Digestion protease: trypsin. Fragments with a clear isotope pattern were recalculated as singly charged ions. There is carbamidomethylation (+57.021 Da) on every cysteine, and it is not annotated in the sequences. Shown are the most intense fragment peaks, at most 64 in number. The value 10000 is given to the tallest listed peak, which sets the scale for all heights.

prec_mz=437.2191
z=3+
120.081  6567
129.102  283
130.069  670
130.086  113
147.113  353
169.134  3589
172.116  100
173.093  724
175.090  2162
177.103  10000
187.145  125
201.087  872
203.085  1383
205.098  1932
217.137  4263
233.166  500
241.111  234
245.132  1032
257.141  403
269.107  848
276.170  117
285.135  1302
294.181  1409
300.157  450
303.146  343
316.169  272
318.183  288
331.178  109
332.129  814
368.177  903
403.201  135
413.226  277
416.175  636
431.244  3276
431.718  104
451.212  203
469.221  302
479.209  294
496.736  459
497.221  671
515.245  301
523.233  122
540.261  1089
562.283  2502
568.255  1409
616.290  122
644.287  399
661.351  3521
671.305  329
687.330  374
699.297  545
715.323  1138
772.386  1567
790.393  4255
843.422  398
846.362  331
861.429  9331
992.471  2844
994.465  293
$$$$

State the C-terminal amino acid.
K, lysine.

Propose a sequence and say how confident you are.
GFIMAEVMHFK
Confidence: high
Runners-up: -

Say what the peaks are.
ion	m/z
imm. F	120.08
y1-H2O	129.10
y1-NH3	130.09
y1	147.11
AE-CO internal	173.09
MA-CO internal	175.09
a2	177.10
AE internal	201.09
MA internal	203.09
b2	205.10
IM-CO internal	217.14
MH-CO internal	241.11
IM internal	245.13
HF-CO internal	257.14
MH internal	269.11
y2-H2O	276.17
HF internal	285.14
y2	294.18
AEV internal	300.16
IMA internal	316.17
b3	318.18
y5++	331.18
MAE internal	332.13
VMH internal	368.18
MHF internal	416.18
y3	431.24
y8++	496.74
EVMH internal	497.22
VMHF internal	515.25
y4	562.28
y5	661.35
y6-H2O	772.39
y6	790.39
y7-H2O	843.42
y7	861.43
y8	992.47

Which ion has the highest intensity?
m/z 177.103 corresponds to a2, i.e. the first 2 residues (GF), charge 1+, minus CO.

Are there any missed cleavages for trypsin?
No site was missed.

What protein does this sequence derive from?
Obg-like ATPase 1 (LOC118267259, A0A9R0E5I7, Spodoptera frugiperda), residues 339 to 349 (not unique: other genes encoding it, 2).

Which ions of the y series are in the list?
y1, y2, y3, y4, y5, y6, y7 and y8.